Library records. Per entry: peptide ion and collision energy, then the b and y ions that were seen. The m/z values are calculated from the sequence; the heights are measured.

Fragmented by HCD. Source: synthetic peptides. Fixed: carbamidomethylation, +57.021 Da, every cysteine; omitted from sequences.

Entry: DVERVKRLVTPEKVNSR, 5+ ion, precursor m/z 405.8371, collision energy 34
175.1190 48 y1
215.1026 8 b2
238.1348 4 y4 2+
262.1510 18 y2
277.1557 11 y7 3+
302.1823 15 y5 2+
366.7036 3 y6 2+
376.1939 100 y3
399.5752 3 b10 3+
415.2299 58 y7 2+
442.2591 5 b7 2+
465.7538 5 y8 2+
475.2623 81 y4
498.8011 4 b8 2+
509.3106 5 y13 3+
603.3573 27 y5
604.3585 13 y15 3+
711.9068 5 b12 2+
732.3999 10 y6

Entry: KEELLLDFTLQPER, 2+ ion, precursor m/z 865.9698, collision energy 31
175.1190 14 y1
258.1448 15 b2
304.1616 1 y2
387.1874 14 b3
401.2143 48 y3
500.2715 23 b4
529.2729 19 y4
613.3555 34 b5
642.3569 13 y5
726.4396 22 b6
743.4046 25 y6
841.4666 20 b7
890.4730 62 y7
988.5350 7 b8
1005.5000 86 y8
1089.5826 5 b9
1118.5841 100 y9
1202.6667 6 b10
1231.6681 58 y10
1330.7253 13 b11
1344.7522 26 y11
1473.7948 28 y12
1556.8207 2 b13
1602.8374 19 y13

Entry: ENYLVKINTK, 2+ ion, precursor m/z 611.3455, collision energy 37
147.1128 20 y1
244.0928 100 b2
248.1605 27 y2
302.1949 1 y5 2+
351.7291 3 y6 2+
362.2034 51 y3
407.1561 33 b3
408.2711 5 y7 2+
475.2875 40 y4
489.8028 7 y8 2+
520.2402 4 b4
546.8242 2 y9 2+
603.3824 35 y5
619.3086 1 b5
702.4509 33 y6
815.5349 17 y7
860.4876 1 b7
974.5306 1 b8
978.5983 6 y8

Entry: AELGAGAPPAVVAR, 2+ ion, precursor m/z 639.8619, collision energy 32
175.1190 3 y1
201.0870 30 b2
246.1561 2 y2
314.1711 4 b3
345.2245 3 y3
355.2214 21 y7 2+
371.1925 5 b4
390.7400 1 y8 2+
419.2507 1 y9 2+
442.2296 3 b5
444.2929 1 y4
454.7693 1 y10 2+
499.2511 3 b6
515.3300 1 y5
539.8220 1 y12 2+
570.2882 3 b7
612.3828 7 y6
709.4355 100 y7
780.4727 10 y8
837.4941 40 y9
908.5312 11 y10
934.4993 1 b11
965.5527 27 y11
1078.6367 4 y12

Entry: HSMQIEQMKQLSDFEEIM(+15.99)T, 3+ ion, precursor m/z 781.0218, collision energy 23
120.0655 3 y1
225.0982 6 b2
267.1009 61 y2
380.1850 13 y3
484.1973 7 b4
597.2814 14 b5
621.2919 6 b10 2+
677.8339 17 b11 2+
721.3500 5 b12 2+
726.3239 10 b6
778.8634 21 b13 2+
852.3976 18 b14 2+
854.3825 4 b7
916.9189 33 b15 2+
981.4402 100 b16 2+
985.4230 13 b8
1037.9823 50 b17 2+
1111.5000 4 b18 2+
1113.5179 4 b9

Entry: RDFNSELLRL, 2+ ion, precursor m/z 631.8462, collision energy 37
132.1019 4 y1
272.1353 25 b2
288.2030 11 y2
375.1643 3 b6 2+
401.2871 21 y3
419.2037 6 b3
514.3712 21 y4
533.2466 10 b4
566.2989 21 b9 2+
620.2787 22 b5
643.4138 6 y5
730.4457 15 y6
749.3213 100 b6
844.4887 15 y7
862.4053 63 b7
975.4894 34 b8
991.5571 40 y8
1106.5841 30 y9

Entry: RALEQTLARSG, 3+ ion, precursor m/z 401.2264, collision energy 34
163.0713 7 y2
228.1455 23 b2
319.1725 15 y3
341.2296 53 b3
390.2096 100 y4
470.2722 60 b4
503.2936 65 y5
598.3307 22 b5
604.3413 27 y6
699.3784 9 b6

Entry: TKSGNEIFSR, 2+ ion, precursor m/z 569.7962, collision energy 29
175.1190 6 y1
230.1499 33 b2
262.1510 2 y2
317.1819 4 b3
409.2194 7 y3
488.2463 3 b5
519.2723 16 y9 2+
522.3035 7 y4
617.2889 3 b6
651.3461 5 y5
765.3890 3 y6
822.4105 16 y7
909.4424 100 y8

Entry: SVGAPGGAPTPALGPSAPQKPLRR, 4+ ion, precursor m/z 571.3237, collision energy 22
175.1190 1 y1
187.1077 11 b2
244.1292 14 b3
315.1663 25 b4
383.8999 7 y10 3+
402.9070 6 y11 3+
412.2191 1 b5
440.6017 3 y12 3+
447.7852 1 y7 2+
496.6317 35 y14 3+
526.2620 1 b7
562.6652 8 y16 3+
575.3462 37 y10 2+
597.2991 7 b8
603.8569 41 y11 2+
624.3585 2 y19 3+
656.7094 100 y20 3+
660.3989 15 y12 2+
680.3885 2 y21 3+
695.9175 5 y13 2+
699.3956 4 y22 3+
744.4439 19 y14 2+
794.9677 1 y15 2+
795.3995 8 b10
843.4941 11 y16 2+
907.5234 1 y18 2+
936.0341 2 y19 2+
963.4894 8 b12
1076.5735 1 b13
1133.5950 2 b14

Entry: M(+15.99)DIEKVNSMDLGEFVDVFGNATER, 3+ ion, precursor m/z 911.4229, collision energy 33
175.1190 41 y1
263.0696 25 b2
376.1537 25 b3
405.2092 13 y3
476.2463 11 y4
505.1963 13 b4
590.2546 26 b10 2+
633.2913 11 b5
647.3107 64 y6
675.3074 12 b12 2+
732.3597 8 b6
739.8287 11 b13 2+
794.3792 96 y7
893.4476 53 y8
933.4346 7 b8
1008.4745 100 y9
1107.5430 43 y10
1179.5021 25 b10
1254.6113 28 y11
1383.6539 6 y12
1440.6754 12 y13

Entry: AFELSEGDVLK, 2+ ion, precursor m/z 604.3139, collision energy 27
147.1128 9 y1
219.1128 100 b2
260.1969 10 y2
348.1554 62 b3
359.2653 6 y3
374.1978 6 y7 2+
430.7398 1 y8 2+
461.2395 8 b4
474.2922 3 y4
495.2611 2 y9 2+
531.3137 24 y5
548.2715 2 b5
568.7953 5 y10 2+
660.3563 21 y6
677.3141 1 b6
734.3356 1 b7
747.3883 85 y7
849.3625 1 b8
860.4724 59 y8
948.4309 1 b9
989.5150 60 y9
1061.5150 1 b10
1136.5834 1 y10

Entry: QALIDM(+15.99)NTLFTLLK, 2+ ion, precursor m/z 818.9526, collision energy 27
147.1128 16 y1
200.1030 39 b2
260.1969 21 y2
313.1870 77 b3
373.2809 14 y3
426.2711 12 b4
474.3286 27 y4
541.2980 4 b5
548.8072 3 y9 2+
606.3207 9 y10 2+
621.3970 25 y5
662.8627 17 y11 2+
688.3334 1 b6
719.4047 23 y12 2+
734.4811 13 y6
754.9233 3 y13 2+
835.5287 13 y7
903.4241 2 b8
949.5717 22 y8
1016.5081 2 b9
1096.6071 24 y9
1163.5765 2 b10
1211.6340 100 y10
1264.6241 1 b11
1324.7181 42 y11
1437.8021 17 y12
1490.7924 1 b13
1508.8392 1 y13

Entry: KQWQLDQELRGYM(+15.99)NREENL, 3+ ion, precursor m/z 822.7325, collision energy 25
222.1237 8 b3 2+
257.1608 11 b2
443.2401 9 b3
649.3013 5 y10 2+
705.8433 23 y11 2+
774.3741 23 y6
799.4097 14 b6
834.3939 40 y13 2+
891.9074 21 y14 2+
948.4495 23 y15 2+
1012.4787 25 y16 2+
1105.5184 100 y17 2+
1169.5477 44 y18 2+